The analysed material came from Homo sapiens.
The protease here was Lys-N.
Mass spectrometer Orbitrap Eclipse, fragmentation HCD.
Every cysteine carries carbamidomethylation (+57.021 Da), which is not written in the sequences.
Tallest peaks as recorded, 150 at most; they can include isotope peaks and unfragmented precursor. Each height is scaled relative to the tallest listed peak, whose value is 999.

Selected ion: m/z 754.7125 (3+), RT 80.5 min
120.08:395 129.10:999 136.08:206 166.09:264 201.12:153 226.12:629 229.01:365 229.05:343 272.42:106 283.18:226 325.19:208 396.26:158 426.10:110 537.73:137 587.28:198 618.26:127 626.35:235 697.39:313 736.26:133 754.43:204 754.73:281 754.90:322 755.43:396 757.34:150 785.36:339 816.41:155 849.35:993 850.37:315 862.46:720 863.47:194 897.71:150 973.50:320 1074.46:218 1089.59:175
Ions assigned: y1 (166.09); y8 (862.46); y10 (1089.59); b7 (736.26); b8 (849.35); b10 (1074.46); b10++ (537.73); b11++ (587.28); y9-NH3 (973.50); b3-CH4SO (283.18); b8-CH4SO (785.36); internal PQ (226.12); internal PQV (325.19); internal PGKL (396.26); internal PGKLTE (626.35); imm(F) (120.08); y8 isotope (863.47)
Rank 1: KM[+15.9949]ADCGGLPQVVQPGKLTEAF, 90%
PTMs: oxidation on M2 | Error: -1.2 ppm | Backbone bonds with an ion: 6 of 20 | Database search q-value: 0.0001 | Precursor neutral mass: 2261.116 Da